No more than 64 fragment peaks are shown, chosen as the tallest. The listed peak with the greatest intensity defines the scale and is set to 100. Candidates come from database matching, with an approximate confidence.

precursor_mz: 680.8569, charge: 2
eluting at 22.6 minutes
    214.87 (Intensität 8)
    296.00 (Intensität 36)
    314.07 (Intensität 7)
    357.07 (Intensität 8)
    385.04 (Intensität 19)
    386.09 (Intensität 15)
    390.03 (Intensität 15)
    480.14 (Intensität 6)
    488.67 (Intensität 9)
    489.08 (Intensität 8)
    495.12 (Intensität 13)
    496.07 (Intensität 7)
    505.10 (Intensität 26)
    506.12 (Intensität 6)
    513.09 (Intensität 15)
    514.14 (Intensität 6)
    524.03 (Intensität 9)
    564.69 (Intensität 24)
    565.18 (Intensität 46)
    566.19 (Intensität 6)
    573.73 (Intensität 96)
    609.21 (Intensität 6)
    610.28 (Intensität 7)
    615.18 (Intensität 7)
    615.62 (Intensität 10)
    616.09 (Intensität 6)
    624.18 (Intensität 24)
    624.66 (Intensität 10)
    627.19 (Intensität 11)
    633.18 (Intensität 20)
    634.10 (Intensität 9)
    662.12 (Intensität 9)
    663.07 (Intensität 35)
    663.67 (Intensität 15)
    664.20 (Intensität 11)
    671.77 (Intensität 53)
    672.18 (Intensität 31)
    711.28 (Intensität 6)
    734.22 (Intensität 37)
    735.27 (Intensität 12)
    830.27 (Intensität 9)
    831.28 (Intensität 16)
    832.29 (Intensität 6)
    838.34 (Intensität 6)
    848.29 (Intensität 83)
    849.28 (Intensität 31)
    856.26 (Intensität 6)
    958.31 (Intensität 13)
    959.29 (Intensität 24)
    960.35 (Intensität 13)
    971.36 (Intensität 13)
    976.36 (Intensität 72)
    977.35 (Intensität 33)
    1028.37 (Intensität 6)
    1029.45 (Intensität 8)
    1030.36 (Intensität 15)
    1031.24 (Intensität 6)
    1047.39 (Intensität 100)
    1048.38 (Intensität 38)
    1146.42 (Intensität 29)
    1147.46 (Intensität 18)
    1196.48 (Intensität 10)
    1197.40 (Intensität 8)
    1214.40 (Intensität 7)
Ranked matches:
  ITVAQNTQDGSVK, 0.99
Theoretical neutral mass: 1359.6994 Da
Bonds covered: 11 of 12
Fragment annotation: y4 = 390.03, y5 = 505.10, y6 = 633.18, y7 = 734.22, y8 = 848.29, y9 = 976.36, y9++ = 488.67, y10 = 1047.39, y10++ = 524.03, y11 = 1146.42, y11++ = 573.73, y12++ = 624.18, b2 = 214.87, b3 = 314.07, b4 = 385.04, b5 = 513.09, b6 = 627.19, b8 = 856.26, b9 = 971.36, b10 = 1028.37, b12 = 1214.40, y6-H2O = 615.18, y8-H2O = 830.27, y8-NH3 = 831.28, y9-H2O = 958.31, y9-NH3 = 959.29, y10-H2O = 1029.45, y10-NH3 = 1030.36, y11-H2O++ = 564.69, b3-H2O = 296.00, b5-H2O = 495.12, b6-H2O = 609.21, b6-NH3 = 610.28, b7-NH3 = 711.28, b8-H2O = 838.34, b12-H2O = 1196.48, a4 = 357.07, precursor-H2O++ = 671.77, y5 isotope = 506.12, b5 isotope = 514.14, y6 isotope = 634.10, y7 isotope = 735.27, y8-NH3 isotope = 832.29, y8 isotope = 849.28, y9-NH3 isotope = 960.35, y9 isotope = 977.35, y10-NH3 isotope = 1031.24, y10 isotope = 1048.38, y11 isotope = 1147.46

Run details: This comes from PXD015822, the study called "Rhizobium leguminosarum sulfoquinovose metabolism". Species of origin: Rhizobium cf. leguminosarum. Experimental condition: material: whole cell lysate; treatment: sulfoquinovose. Protein cleavage by trypsin. Spectra were acquired by CID fragmentation; the instrument was LTQ Orbitrap Elite. The fragment scans are low resolution (about ±0.5 m/z).